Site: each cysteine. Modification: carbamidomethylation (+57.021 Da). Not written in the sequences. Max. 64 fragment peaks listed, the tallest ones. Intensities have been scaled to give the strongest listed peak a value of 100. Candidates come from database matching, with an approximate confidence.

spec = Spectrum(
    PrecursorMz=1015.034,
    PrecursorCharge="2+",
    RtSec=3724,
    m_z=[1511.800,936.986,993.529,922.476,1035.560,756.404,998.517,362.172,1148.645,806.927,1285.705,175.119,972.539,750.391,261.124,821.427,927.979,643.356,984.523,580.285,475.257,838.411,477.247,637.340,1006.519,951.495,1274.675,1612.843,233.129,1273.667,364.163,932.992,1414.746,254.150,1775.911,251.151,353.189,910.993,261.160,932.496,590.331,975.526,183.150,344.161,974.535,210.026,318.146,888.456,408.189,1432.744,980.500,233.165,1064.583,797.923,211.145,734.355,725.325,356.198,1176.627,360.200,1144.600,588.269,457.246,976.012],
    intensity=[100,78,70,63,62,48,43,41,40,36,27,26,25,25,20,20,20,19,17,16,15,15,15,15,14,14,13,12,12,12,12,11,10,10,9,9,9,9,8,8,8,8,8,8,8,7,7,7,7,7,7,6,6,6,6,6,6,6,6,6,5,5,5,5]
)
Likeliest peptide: [Carbamyl]-LPYTPEHLITAGIGYANR, probability 85%
Mods: carbamylation on the N-terminus
Elemental formula: C92H141N25O27
Intensity explained: 67%
Bond coverage: 14 of 17
Precursor neutral mass: 2028.053 Da
Explained peaks:
175.119: y1
233.129: internal PY-CO
251.151: internal HL
254.150: b2
261.124: internal PY
344.161: internal PYT-H2O
360.200: y3
362.172: internal PYT
364.163: internal PEH
477.247: internal PEHL
580.285: y5
588.269: internal PYTPE
590.331: internal PEHLI
643.356: y12^2+
725.325: internal PYTPEH
750.391: y7
756.404: y14^2+
797.923: y15-H2O^2+
806.927: y15^2+
821.427: y8
888.456: y16^2+
922.476: y9
927.979: b17^2+
936.986: y17^2+
1006.519: prec-NH3^2+
1035.560: y10
1148.645: y11
1285.705: y12
1414.746: y13
1511.800: y14
1612.843: y15
1775.911: y16

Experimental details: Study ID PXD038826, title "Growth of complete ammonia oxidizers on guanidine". Sample: Candidatus Nitrospira inopinata. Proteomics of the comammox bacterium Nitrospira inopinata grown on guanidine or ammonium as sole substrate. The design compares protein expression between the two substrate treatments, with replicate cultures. The proteins underwent trypsin digestion. Mass spectrometer Q Exactive HF, fragmentation HCD.